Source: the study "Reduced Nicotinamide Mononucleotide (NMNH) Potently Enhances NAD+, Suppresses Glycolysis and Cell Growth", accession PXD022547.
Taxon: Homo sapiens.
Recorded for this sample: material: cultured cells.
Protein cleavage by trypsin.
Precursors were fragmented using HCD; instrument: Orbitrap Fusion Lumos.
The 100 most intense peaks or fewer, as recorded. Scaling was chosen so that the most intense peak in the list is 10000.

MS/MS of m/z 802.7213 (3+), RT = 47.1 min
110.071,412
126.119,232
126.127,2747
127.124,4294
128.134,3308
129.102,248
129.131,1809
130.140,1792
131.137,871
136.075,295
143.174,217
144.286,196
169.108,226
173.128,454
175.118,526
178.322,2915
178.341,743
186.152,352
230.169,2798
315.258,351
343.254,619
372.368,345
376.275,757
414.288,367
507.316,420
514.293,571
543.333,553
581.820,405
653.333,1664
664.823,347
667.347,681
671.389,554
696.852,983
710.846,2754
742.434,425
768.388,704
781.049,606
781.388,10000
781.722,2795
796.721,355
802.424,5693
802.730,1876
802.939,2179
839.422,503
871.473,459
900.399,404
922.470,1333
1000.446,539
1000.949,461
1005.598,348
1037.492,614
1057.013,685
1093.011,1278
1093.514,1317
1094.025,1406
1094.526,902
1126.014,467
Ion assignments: p-CH4SO+++ at 781.388 | reporter ion at 127.124 | reporter ion at 128.134 | whole tag at 230.169 | p-CH4SO+++ isotope at 781.722 | b10++ at 710.846 | reporter ion at 126.127 | reporter ion at 129.131 | reporter ion at 130.140 | b9++ at 653.333 | y6-CH4SO at 922.470 | reporter ion at 131.137 | y1 at 376.275 | y4 at 768.388 | y3 at 667.347 | b1 at 343.254 | y7-CH4SO at 1037.492 | b7++ at 514.293 | b4 at 671.389 | b3 at 543.333 | y5 at 839.422 | b6 at 871.473 | b5 at 742.434 | y2 at 507.316 | b2 at 414.288 | p-H2O+++ at 796.721 | a1 at 315.258 | Imm-Y at 136.075 | reporter ion at 126.119
Matches: {"(tmt)-LAEQAERYDDM(ox)ATC(cam)MK(tmt)": "99%"}
Chemical formula: C94[13C]8H166N24[15N]2O34S3
Precursor mass error: -0.4 ppm
Bonds covered: 14 of 15
Neutral mass: 2405.142 Da